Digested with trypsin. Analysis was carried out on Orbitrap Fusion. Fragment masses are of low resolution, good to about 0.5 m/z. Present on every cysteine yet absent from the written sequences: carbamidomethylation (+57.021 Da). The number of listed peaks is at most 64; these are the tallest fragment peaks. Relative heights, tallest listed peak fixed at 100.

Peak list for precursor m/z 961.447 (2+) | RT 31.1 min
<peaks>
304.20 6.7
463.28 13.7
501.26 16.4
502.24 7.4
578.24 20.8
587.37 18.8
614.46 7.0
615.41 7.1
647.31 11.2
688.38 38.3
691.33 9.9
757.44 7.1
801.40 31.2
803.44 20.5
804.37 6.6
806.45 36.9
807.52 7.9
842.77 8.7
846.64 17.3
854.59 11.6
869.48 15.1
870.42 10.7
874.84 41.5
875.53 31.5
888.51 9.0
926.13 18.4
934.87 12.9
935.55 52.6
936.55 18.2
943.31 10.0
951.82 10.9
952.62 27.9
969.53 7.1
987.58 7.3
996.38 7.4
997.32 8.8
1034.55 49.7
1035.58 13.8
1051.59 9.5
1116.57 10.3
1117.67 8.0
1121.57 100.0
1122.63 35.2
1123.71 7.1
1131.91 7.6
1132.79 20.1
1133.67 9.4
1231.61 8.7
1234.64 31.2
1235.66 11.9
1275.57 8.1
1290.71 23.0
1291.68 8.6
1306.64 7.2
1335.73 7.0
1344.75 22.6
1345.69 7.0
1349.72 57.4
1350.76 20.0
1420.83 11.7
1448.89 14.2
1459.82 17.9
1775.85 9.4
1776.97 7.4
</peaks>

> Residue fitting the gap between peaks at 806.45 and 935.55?
Difference 129.10, in line with glutamate (E) (residue mass 129.04).

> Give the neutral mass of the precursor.
First m/z − 1.00728, then × 2: 1920.879 Da.

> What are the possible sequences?
IAECVDLSVEDIDGCVK 99%

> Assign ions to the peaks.
463.28 = y4 | 578.24 = y5 | 688.38 = b6 | 691.33 = y6 | 801.40 = b7 | 806.45 = y7 | 807.52 = y7 13C | 869.48 = y15 2+ | 888.51 = b8 | 935.55 = y8 | 936.55 = y8 13C | 952.62 = parent-H2O 2+ | 969.53 = b9-H2O | 987.58 = b9 | 1034.55 = y9 | 1035.58 = y9 13C | 1116.57 = b10 | 1117.67 = b10 13C | 1121.57 = y10 | 1122.63 = y10 13C | 1231.61 = b11 | 1234.64 = y11 | 1235.66 = y11 13C | 1344.75 = b12 | 1345.69 = b12 13C | 1349.72 = y12 | 1350.76 = y12 13C | 1448.89 = y13 | 1459.82 = b13 | 1775.85 = b16 | 1776.97 = b16 13C

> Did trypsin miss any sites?
None were missed.